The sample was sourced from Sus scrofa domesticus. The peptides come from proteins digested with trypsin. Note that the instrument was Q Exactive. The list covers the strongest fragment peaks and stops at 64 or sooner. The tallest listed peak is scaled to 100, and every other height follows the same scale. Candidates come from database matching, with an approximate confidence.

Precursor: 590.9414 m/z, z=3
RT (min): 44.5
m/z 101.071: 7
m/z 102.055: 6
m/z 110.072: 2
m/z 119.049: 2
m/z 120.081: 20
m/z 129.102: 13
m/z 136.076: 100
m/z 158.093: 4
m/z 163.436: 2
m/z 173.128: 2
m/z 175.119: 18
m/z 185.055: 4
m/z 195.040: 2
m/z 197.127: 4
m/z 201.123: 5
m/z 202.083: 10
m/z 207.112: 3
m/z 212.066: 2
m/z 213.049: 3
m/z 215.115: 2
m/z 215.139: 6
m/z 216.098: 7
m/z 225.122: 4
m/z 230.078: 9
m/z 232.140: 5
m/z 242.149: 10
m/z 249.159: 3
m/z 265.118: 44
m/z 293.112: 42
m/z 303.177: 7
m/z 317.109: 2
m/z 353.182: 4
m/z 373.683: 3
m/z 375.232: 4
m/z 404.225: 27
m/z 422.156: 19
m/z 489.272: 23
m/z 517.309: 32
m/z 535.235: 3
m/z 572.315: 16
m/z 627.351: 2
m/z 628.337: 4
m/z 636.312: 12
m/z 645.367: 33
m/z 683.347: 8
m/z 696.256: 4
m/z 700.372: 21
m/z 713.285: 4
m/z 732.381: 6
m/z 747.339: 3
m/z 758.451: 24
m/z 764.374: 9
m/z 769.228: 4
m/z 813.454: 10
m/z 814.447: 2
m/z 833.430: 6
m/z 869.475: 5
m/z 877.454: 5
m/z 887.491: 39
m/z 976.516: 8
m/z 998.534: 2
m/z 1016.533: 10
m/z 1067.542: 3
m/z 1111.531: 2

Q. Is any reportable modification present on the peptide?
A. Yes, modified as follows: oxidation on M11.

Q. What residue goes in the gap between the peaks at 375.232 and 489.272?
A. The interval measures 114.040 and matches asparagine (N), residue mass 114.043.

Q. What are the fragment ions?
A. 175.119 y1 | 375.232 y3 | 489.272 y4 | 636.312 y5 | 764.374 y6 | 877.454 y7 | 230.078 b2 | 317.109 b3 | 158.093 y1-NH3 | 572.315 y5-CH4SO | 700.372 y6-CH4SO | 747.339 y6-NH3 | 373.683 y6-H2O++ | 813.454 y7-CH4SO | 976.516 y8-CH4SO | 212.066 b2-H2O | 213.049 b2-NH3 | 713.285 b7-H2O | 202.083 a2 | 101.071 imm. Q | 136.076 imm. Y

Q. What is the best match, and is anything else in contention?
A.
- DNSQNTAYLQM[Oxidation]NSLR	99%
Probably mixed in: YEELQITAGR/2 at m/z 590.30, with 232.140 y2 | 293.112 b2 | 303.177 y3 | 404.225 y4 | 422.156 b3 | 517.309 y5 | 535.235 b4 | 645.367 y6 | 758.451 y7 | 887.491 y8 | 1016.533 y9